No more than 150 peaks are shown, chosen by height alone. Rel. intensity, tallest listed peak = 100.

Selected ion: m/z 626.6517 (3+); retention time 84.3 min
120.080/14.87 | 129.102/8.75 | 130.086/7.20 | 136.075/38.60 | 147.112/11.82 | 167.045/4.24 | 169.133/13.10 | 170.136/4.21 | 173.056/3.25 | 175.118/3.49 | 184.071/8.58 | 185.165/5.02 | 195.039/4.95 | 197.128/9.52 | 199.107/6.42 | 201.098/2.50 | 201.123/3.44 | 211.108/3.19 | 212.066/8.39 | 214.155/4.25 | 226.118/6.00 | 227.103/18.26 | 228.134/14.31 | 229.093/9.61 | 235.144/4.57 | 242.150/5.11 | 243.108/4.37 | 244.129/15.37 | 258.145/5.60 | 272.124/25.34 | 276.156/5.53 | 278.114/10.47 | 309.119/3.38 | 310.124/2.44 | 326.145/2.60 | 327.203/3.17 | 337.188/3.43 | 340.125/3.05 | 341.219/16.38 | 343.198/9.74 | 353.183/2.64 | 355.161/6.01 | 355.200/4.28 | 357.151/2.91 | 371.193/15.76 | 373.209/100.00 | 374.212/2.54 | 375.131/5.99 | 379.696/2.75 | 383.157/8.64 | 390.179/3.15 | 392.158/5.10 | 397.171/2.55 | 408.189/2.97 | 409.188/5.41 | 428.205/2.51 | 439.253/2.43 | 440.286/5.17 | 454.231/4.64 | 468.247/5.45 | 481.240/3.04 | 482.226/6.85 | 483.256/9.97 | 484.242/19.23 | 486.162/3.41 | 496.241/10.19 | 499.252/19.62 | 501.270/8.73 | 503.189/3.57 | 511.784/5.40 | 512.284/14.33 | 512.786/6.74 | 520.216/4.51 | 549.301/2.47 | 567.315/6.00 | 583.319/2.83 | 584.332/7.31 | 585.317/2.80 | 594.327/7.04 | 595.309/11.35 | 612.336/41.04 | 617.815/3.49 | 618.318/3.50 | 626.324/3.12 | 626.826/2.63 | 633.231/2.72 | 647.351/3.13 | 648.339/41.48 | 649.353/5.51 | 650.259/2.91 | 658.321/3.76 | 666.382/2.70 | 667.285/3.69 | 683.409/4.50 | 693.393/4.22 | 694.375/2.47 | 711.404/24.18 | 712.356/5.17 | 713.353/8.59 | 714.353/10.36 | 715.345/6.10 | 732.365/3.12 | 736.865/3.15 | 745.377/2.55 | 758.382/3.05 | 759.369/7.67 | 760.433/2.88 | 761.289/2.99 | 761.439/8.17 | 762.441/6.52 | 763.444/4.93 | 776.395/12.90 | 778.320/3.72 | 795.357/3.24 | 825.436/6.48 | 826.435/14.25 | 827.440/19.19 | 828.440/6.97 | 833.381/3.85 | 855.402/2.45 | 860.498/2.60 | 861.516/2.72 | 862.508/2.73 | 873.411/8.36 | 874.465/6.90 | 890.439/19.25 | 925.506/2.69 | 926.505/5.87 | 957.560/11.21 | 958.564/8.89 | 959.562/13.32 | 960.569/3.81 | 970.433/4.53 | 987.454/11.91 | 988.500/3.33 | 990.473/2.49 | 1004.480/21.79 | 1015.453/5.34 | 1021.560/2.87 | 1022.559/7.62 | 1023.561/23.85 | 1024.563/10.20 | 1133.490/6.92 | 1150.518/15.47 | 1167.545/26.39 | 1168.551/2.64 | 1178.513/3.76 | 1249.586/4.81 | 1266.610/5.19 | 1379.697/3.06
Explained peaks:
ion	m/z
y1	147.112
y2	276.156
y3	373.209
y4	501.270
y5	648.339
y6	776.395
y7	890.439
y8	1004.480
y9	1167.545
y10	1266.610
y11	1379.697
b2	173.056
b3	272.124
b4	371.193
b5	499.252
b6	612.336
b7	711.404
b8	874.465
y1-H2O	129.102
y1-NH3	130.086
y2-H2O	258.145
y3-H2O	355.200
y4-H2O	483.256
y4-NH3	484.242
y6-H2O	758.382
y6-NH3	759.369
y6-H2O++	379.696
y7-NH3	873.411
y8-NH3	987.454
y9-NH3	1150.518
y10-NH3	1249.586
y12-H2O++	745.377
b4-H2O	353.183
b5-H2O	481.240
b5-NH3	482.226
b6-H2O	594.327
b6-NH3	595.309
b7-H2O	693.393
b7-NH3	694.375
a3	244.129
a4	343.198
a7	683.409
internal PE-CO	199.107
internal NN-CO	201.098
internal QL-CO	214.155
internal QP	226.118
internal PE	227.103
internal VQ	228.134
internal NN	229.093
internal QL	242.150
internal NQ	243.108
internal YN	278.114
internal VVQ	327.203
internal VQL	341.219
internal QPE	355.161
internal NNQ	357.151
internal NQF	390.179
internal YNN	392.158
internal VVQL	440.286
internal YNNQ	520.216
F immonium	120.080
Y immonium	136.075
y3 13C	374.212
y9 13C	1168.551
Suggested sequence: N[Deamidated]GVVQLVYNNQFQPEK
Probability correct: 0.98
Modifications: deamidation on N1
Elemental formula: C84H128N22O27
Intensity explained: 61%
Protein: Peroxiredoxin Q, chloroplastic (KIW84_040684, A0A9D5AKE0)
Protein positions: 196-211
Species: Pisum sativum
Precursor neutral mass: 1876.933 Da
Residues the ladder does not order: N1-G2

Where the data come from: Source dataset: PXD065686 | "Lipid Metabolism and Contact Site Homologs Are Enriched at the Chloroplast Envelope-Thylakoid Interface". Sample: Lathyrus oleraceus. Recorded for this sample: material: chloroplast membrane fraction; extract: sucrose gradient membrane fraction, in-gel tryptic digest. Proteins were digested with trypsin. The peptides were measured on Orbitrap Eclipse.